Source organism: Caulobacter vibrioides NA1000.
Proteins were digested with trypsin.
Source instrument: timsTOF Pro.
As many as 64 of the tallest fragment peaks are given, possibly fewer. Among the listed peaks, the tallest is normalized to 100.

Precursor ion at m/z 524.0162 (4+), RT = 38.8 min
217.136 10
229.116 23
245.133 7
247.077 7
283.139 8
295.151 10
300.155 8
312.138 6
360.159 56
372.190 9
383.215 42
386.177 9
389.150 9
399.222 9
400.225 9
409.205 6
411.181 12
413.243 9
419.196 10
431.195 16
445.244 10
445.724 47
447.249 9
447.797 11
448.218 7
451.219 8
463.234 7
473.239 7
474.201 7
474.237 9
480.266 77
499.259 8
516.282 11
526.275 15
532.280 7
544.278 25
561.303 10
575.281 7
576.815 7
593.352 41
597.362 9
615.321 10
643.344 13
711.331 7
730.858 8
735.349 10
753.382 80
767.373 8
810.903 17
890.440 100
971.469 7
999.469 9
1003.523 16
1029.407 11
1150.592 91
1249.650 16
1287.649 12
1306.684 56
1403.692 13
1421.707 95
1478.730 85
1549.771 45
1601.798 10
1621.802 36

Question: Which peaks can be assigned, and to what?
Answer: 383.215 y3, 480.266 y4, 593.352 y5, 753.382 y6, 890.440 y7, 445.724 y7^2, 1003.523 y8, 1150.592 y9, 1249.650 y10, 1306.684 y11, 1421.707 y12, 1478.730 y13, 1549.771 y14, 810.903 y15^2, 245.133 b2, 360.159 b3, 473.239 b4, 544.278 b5, 615.321 b6, 295.151 y2-NH3, 217.136 a2, 445.244 a4, 516.282 a5, 229.116 DL internal, 247.077 MD internal, 300.155 DLA internal, 411.181 LHC(+57.02) internal, 431.195 MDLA internal

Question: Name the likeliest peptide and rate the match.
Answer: LMDLAAGN(+0.98)GVFLHC(+57.02)LPAHR
Confidence: probable
Other possibilities: none close

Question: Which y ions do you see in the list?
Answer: y3, y4, y5, y6, y7, y8, y9, y10, y11, y12, y13, y14 and y15.

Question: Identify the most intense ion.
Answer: The signal at m/z 890.440 corresponds to y7, namely the last 7 residues (HCLPAHR), charge 1+.